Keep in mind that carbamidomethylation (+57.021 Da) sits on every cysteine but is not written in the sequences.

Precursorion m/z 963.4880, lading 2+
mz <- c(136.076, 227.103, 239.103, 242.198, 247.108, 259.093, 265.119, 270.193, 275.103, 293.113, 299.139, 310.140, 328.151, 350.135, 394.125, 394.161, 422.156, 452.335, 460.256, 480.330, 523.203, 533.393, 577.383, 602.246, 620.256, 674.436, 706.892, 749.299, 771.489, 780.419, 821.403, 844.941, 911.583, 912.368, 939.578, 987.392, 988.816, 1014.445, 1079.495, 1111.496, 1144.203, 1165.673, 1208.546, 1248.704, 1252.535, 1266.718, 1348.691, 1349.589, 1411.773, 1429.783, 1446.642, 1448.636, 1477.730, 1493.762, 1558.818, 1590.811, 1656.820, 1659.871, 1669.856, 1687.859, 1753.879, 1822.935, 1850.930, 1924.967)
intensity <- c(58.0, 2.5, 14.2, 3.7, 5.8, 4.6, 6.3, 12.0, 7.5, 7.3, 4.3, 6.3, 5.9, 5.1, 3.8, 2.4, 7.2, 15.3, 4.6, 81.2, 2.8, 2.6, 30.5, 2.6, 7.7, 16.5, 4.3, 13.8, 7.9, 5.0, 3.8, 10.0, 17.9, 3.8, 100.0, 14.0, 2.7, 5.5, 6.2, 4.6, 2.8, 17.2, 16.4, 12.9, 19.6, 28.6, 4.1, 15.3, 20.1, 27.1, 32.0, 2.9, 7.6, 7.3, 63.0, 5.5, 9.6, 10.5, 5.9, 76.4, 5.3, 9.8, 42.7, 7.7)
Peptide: RIPLPPPPAPETYEEYG
Certainty: firm, 99%
PTMs: none; Theoretical neutral mass: 1924.9571 Da; Error: +2.3 ppm; Intensity explained: 87%; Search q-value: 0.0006; Species: Homo sapiens; Neutral mass: 1924.961 Da; Order not fixed by the main ion series: R1-I2, P3-L4, P8-A9, P10-E11
Fragment ions: 136.076 [Y immonium]; 227.103 [internal-PE]; 239.103 [y2]; 242.198 [a2]; 247.108 [internal-TY-H2O]; 259.093 [internal-EE]; 265.119 [internal-TY]; 270.193 [b2]; 275.103 [internal-YE-H2O]; 293.113 [internal-YE]; 310.140 [internal-PET-H2O]; 328.151 [internal-PET]; 350.135 [y3-H2O]; 394.161 [internal-ETY]; 422.156 [internal-YEE]; 452.335 [a4]; 460.256 [internal-PPPPA]; 480.330 [b4]; 523.203 [internal-ETYE]; 577.383 [b5]; 620.256 [internal-PETYE]; 674.436 [b6]; 749.299 [internal-PETYEE]; 771.489 [b7]; 911.583 [a9]; 939.578 [b9]; 987.392 [y8]; 1165.673 [b11]; 1248.704 [b12-H2O]; 1252.535 [y11]; 1266.718 [b12]; 1349.589 [y12]; 1411.773 [b13-H2O]; 1429.783 [b13]; 1446.642 [y13]; 1558.818 [b14]; 1659.871 [a15]; 1669.856 [b15-H2O]; 1687.859 [b15]; 1822.935 [a16]; 1850.930 [b16]

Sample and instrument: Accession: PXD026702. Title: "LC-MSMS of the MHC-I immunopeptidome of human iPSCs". The sample was sourced from Homo sapiens. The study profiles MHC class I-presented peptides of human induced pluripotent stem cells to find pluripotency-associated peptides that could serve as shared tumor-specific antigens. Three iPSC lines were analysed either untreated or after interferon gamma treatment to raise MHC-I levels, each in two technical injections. Recorded for this sample: strain: Fibro-iPSC; material: cells; treatment: untreated; extract: MHC class I immunoprecipitation (W6/32). Digestion: none; peptides measured without protease treatment. Measurements were performed with Q Exactive HF as the instrument.